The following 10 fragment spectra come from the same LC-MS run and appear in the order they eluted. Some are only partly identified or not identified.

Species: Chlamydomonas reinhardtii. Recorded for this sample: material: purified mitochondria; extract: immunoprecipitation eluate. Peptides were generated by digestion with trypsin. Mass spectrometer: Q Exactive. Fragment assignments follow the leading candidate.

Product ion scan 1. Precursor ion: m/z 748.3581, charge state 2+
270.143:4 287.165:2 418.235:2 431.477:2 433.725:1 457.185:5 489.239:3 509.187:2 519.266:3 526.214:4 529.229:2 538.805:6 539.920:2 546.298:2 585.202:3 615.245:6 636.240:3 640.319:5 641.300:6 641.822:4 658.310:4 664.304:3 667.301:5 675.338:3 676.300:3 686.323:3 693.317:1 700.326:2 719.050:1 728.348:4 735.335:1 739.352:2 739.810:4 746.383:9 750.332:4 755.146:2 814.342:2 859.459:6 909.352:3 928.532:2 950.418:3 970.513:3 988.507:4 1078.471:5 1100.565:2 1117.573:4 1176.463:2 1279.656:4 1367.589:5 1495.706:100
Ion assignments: y_3 +N[Deamidated]RK (418.235) | y_4 +Q (546.298) | y_5 +E (675.338) | y_6 +A (746.383) | y_7 +L (859.459) | y_10++ +YEQ (640.319) | b_4 (509.187) | b_6 +QL (750.332) | b_8 +AE (950.418) | b_9 +Q (1078.471) | y_5-NH3 (658.310) | y_8-NH3 (970.513) | b_10-NH3 (1176.463) | p-H2O++ (739.352) | p (1495.706)
Proposed sequence: SQ[Deamidated]YEQLAEQN[Deamidated]RK (prob. 70%); or SQ[Deamidated]YEQLAEQNR[Deamidated]K (prob. 20%)

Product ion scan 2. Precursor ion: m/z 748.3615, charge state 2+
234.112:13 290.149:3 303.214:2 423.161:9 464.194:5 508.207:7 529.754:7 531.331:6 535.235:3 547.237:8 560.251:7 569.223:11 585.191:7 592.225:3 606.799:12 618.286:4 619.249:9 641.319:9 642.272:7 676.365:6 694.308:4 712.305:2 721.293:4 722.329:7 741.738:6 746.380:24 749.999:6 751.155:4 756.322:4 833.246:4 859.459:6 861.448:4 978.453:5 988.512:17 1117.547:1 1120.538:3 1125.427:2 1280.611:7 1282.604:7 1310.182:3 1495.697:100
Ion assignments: y_2 +RK (303.214) | y_6 (746.380) | y_7 +L (859.459) | y_8 +Q[Deamidated] (988.512) | y_9 +E (1117.547) | y_10 +Y (1280.611) | b_4 (508.207) | p (1495.697)
Proposed sequence: SQYEQ[Deamidated]LAEQN[Deamidated]RK (prob. 70%); or SQYEQ[Deamidated]LAEQ[Deamidated]NRK (prob. 30%)

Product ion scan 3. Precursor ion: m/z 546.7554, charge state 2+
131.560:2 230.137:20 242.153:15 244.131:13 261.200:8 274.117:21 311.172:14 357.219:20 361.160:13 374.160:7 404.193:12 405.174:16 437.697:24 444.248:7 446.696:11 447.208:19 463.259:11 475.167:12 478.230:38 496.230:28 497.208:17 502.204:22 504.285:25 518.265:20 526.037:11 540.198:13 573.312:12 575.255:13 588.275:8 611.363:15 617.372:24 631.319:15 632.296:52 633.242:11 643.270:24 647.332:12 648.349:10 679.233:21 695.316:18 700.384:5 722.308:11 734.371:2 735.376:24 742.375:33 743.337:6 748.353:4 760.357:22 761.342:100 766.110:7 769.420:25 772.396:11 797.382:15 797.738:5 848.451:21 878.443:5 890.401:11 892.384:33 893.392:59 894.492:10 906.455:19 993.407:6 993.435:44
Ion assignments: y_3 +N[Deamidated]DR (405.174) | y_4 +L (518.265) | y_5 +N (632.296) | y_6 +Q[Deamidated] (761.342) | y_7 +M (892.384) | y_7++ (446.696) | y_8 +T (993.435) | b_5 (575.255) | y_6-H2O (743.337) | y_7-H2O++ (437.697)
Proposed sequence: VTMQ[Deamidated]NLN[Deamidated]DR (prob. 75%); or VTMQ[Deamidated]N[Deamidated]LNDR (prob. 20%)

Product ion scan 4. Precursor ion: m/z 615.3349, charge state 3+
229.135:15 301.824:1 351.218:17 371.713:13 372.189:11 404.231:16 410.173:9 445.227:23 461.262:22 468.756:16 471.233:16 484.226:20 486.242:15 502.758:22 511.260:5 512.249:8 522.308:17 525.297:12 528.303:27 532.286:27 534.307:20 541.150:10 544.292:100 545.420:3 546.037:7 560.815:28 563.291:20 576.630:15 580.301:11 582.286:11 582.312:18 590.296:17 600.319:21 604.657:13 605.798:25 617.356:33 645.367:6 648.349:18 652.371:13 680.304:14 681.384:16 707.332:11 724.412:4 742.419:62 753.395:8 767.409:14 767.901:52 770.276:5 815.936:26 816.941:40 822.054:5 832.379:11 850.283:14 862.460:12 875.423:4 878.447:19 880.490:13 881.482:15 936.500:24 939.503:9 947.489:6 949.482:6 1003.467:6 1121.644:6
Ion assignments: y_6 (532.286) | y_7 +L (645.367) | y_8 +P (742.419) | y_8++ (371.713) | y_10 +GH (936.500) | y_10++ (468.756) | y_11++ +L (525.297) | y_12++ +A (560.815) | y_13++ +I (617.356) | y_15++ +GA (681.384) | y_17++ +N[Deamidated]G (767.409) | y_18++ +P (815.936) | y_18+++ (544.292) | y_8-H2O (724.412) | y_9-NH3 (862.460) | b_8-NH3 (707.332) | b_11-H2O (947.489)
Proposed sequence: VNPN[Deamidated]GGAIALGHPLGATGAR (prob. 95%)

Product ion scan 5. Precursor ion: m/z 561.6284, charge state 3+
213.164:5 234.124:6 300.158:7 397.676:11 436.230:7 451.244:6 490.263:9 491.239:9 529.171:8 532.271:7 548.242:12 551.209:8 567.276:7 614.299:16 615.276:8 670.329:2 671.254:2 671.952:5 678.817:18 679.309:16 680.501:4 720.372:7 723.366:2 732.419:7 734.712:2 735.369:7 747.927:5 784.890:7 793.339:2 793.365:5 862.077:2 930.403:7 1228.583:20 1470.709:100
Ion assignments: y_11++ (614.299) | y_12++ +E (678.817) | y_13++ +L (735.369) | y_14++ +V (784.890) | b_2 +LV (213.164)
Proposed sequence: LVLEVAQHMGDNTVR isolated at M+1 (prob. 35%); or LVLEVAQHMGDN[Deamidated]TVR (prob. 30%)

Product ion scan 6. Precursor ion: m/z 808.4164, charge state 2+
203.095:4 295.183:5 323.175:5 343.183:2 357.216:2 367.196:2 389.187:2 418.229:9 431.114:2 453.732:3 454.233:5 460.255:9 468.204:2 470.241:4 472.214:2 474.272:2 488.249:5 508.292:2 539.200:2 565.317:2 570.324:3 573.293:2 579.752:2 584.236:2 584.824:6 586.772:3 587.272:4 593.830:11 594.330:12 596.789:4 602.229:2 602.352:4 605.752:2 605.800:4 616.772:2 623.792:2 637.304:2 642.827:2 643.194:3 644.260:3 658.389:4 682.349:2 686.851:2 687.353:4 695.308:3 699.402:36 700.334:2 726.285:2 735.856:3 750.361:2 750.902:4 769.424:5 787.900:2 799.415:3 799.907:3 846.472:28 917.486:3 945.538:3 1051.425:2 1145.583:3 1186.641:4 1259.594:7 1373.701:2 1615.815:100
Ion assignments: y_4 (474.272) | y_6 +AL (658.389) | y_11 (1259.594) | y_12++ +L (686.851) | y_13++ +K (750.902) | b_3 +N[Deamidated]KL (357.216) | b_5 +N[Deamidated]D (587.272) | y_5-NH3 (570.324) | y_7-H2O (769.424) | b_4-H2O (454.233) | b_6-H2O (682.349) | p-H2O++ (799.415) | p-NH3++ (799.907) | p (1615.815)
Proposed sequence: N[Deamidated]KLN[Deamidated]DLEEALQQAK (prob. 45%)

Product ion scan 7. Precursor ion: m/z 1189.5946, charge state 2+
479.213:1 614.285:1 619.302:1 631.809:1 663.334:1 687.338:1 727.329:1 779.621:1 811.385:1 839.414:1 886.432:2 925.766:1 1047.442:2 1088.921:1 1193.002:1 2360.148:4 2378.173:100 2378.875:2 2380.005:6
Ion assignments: y_5 (619.302) | y_9 (1047.442) | b_6 (663.334) | p (2378.173)
Proposed sequence: LASYLDKVQALEEANNDLEN[Deamidated]K (prob. 25%); or LASYLDKVQALEEANN[Deamidated]DLENK (prob. 5%); or LASYLDKVQALEEAN[Deamidated]NDLENK (prob. 5%)

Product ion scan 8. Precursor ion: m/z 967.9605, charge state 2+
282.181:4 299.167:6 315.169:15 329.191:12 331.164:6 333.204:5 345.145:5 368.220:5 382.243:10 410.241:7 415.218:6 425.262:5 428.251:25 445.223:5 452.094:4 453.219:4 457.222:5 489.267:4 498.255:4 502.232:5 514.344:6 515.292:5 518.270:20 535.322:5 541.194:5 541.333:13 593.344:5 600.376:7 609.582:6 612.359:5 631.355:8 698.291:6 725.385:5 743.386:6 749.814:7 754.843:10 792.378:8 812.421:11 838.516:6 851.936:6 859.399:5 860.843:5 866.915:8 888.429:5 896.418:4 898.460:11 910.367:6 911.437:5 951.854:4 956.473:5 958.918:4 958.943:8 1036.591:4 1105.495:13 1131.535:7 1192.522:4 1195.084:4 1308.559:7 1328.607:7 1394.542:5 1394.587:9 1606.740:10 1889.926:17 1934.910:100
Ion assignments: y_4 (518.270) | y_5 +I (631.355) | y_7 +PC[Carbamidomethyl] (888.429) | y_9 +C[Carbamidomethyl]G (1105.495) | y_10 +S (1192.522) | y_12 +SN[Deamidated] (1394.587) | y_14 +VL (1606.740) | b_5 (428.251) | b_6 +L (541.333) | b_8 +SN[Deamidated] (743.386) | b_5-H2O (410.241) | b_8-H2O (725.385) | b_9-H2O (812.421) | p-H2O++ (958.943) | p (1934.910) | int VLSN[Deamidated] (415.218)
Proposed sequence: IGGTVLSN[Deamidated]SC[Carbamidomethyl]GPC[Carbamidomethyl]IGQWK (prob. 90%)

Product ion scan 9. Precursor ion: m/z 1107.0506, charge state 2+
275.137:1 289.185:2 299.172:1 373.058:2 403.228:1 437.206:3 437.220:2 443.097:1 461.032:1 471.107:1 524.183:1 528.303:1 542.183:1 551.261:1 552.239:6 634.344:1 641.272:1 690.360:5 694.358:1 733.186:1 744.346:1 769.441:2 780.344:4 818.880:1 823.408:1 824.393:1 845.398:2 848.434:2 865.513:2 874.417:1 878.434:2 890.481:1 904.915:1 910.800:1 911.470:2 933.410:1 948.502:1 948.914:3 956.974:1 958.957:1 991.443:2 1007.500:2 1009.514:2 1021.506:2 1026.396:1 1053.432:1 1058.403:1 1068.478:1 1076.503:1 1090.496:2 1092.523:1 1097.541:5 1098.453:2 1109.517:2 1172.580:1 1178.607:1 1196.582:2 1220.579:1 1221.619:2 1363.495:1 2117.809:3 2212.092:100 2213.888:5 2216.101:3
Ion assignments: y_3 +AAK (289.185) | y_4 +N (403.228) | y_11 (1220.579) | y_17++ (956.974) | y_18++ +E (1021.506) | b_4 (437.220) | b_5 +N[Deamidated] (552.239) | b_7 +ID (780.344) | p-H2O++ (1097.541) | p (2212.092)
Proposed sequence: LGEHN[Deamidated]IDVLEGNEQFINAAK isolated at M+1 (prob. 80%)

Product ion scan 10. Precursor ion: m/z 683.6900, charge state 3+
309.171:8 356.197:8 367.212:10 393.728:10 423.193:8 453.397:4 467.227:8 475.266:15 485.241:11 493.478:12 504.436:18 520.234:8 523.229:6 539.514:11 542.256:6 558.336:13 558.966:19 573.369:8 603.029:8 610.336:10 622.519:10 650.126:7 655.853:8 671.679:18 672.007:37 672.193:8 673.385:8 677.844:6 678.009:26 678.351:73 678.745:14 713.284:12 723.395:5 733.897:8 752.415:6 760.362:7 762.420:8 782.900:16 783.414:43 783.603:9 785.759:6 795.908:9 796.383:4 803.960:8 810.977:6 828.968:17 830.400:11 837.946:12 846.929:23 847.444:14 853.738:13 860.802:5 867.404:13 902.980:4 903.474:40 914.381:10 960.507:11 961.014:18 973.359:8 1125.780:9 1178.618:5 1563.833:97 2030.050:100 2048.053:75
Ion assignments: y_4 (558.336) | y_5 +N[Deamidated] (673.385) | y_6++ +I (393.728) | y_7++ +Y (475.266) | y_11++ (733.897) | y_12 +P (1563.833) | y_13++ +E (846.929) | y_14++ +L (903.474) | y_15++ +N (960.507) | b_3 +QNL (356.197) | b_4 +E (485.241) | y_13-H2O++ (837.946) | b_4-H2O (467.227) | b_6-NH3 (678.351) | p (2048.053) | y_15++ M+1 (961.014)
Proposed sequence: QNLEPLFEQYIN[Deamidated]NLRR isolated at M+1 (prob. 85%)